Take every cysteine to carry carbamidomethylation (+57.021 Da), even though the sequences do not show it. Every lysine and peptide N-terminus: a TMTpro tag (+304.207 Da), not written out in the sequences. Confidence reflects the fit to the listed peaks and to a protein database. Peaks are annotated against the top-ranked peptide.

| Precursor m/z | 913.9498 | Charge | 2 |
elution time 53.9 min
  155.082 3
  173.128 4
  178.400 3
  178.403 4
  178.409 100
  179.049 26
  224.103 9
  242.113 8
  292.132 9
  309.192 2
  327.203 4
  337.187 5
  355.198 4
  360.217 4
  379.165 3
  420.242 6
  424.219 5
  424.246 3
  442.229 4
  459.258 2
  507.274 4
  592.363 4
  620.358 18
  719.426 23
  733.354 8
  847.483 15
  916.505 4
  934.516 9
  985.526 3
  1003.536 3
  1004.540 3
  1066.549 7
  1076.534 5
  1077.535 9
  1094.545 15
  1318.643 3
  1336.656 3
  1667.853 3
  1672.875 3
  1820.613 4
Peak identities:
- y1+ +C, 179.05
- y2+ +L, 292.13
- y3+ +S, 379.17
- y7+, 733.35
- b1+ +D, 420.24
- b2+ +S, 507.27
- b3+ +L, 620.36
- b4+ +V, 719.43
- b5+ +Q, 847.48
- b6+ +S, 934.52
- b7+ +C, 1094.55
- b6-H2O+, 916.51
- b7-H2O+, 1076.53
- a3+, 592.36
- a7+, 1066.55
- int(PG), 155.08
- int(PGS-H2O), 224.10
- int(PGS), 242.11
- int(PGSL), 355.20
- int(PGSLS), 442.23
Sequences that fit:
1) DSLVQSCPGSLSLC (prob. 0.99)
Modified residues: only the fixed ones; Elemental formula: C69[13C]7H128N18[15N]2O27S2; Monoisotopic mass: 1825.8875 Da; Intensity explained: 52%; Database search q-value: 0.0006; From protein: Serine/arginine repetitive matrix protein 2 (SRRM2, Q9UQ35); Observed mass: 1825.885 Da; Cleavage: one end was not made by the enzyme

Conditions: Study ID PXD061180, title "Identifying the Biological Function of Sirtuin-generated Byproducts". The sample derives from Homo sapiens. The study asks whether O-acetyl-ADP-ribose, a byproduct of sirtuin deacetylation, and related metabolites bind proteins. HCT116 cell lysates were treated with water or each metabolite, heated over a temperature gradient, and the soluble proteome was quantified in one TMTpro multiplex using a proteome integral solubility (PISA) assay. The runs are basic reversed-phase fractions of that single multiplex. Sample conditions: strain: HCT116; material: cell lysate; extract: soluble fraction after 48-58 °C heat gradient; multiplexed treatments: water control, O-acetyl-ADP-ribose, ADP-ribose, nicotinamide, NAD, AMP (1 mM each). The enzyme used for digestion was trypsin. The measurements used Orbitrap Fusion Lumos as the mass spectrometer and HCD for fragmentation.